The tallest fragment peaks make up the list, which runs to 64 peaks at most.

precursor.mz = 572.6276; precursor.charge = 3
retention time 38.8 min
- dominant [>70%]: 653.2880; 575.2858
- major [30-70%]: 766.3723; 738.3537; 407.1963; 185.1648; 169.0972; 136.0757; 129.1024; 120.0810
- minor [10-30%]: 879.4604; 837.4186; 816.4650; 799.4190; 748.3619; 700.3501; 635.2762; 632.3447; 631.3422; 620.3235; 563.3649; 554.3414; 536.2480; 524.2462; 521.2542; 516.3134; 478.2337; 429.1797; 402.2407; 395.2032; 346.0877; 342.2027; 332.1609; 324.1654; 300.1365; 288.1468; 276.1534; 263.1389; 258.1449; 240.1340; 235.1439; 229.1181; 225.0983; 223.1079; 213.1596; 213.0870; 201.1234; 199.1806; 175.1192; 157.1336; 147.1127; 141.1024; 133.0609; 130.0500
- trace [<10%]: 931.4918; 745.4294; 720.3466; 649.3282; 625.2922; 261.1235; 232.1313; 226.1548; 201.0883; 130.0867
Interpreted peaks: y1 at 147.1127; y2 at 276.1534; y3 at 407.1963; y4 at 478.2337; y5 at 575.2858; y5²⁺ at 288.1468; y6 at 738.3537; y7 at 837.4186; b2 at 225.0983; b3 at 324.1654; b4 at 395.2032; b5 at 524.2462; b6 at 653.2880; b7 at 766.3723; b8 at 879.4604; y1-H2O at 129.1024; y1-NH3 at 130.0867; y2-H2O at 258.1449; b6-H2O at 635.2762; b7-H2O at 748.3619; a6 at 625.2922; int(PA-CO) at 141.1024; int(PA) at 169.0972; int(LV-CO) at 185.1648; int(AE) at 201.0883; int(LV) at 213.1596; int(VY-CO) at 235.1439; int(YP) at 261.1235; int(VY) at 263.1389; int(PAM) at 300.1365; int(YPA) at 332.1609; int(PAME) at 429.1797; imm. Y at 136.0757
Ranking:
* HSVAEELLVYPAMEK [99%]
Mods: none
Formula: C77H122N18O24S
Calculated monoisotopic mass: 1714.8600 Da
Precursor mass error: +0.6 ppm
Bond coverage: 13 of 14
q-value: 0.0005
Measured neutral mass: 1714.861 Da
Order not shown by the fragments: H1-S2

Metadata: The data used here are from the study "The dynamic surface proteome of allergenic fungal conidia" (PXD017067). Digestion protease: trypsin. Tandem mass spectra were obtained on Q Exactive.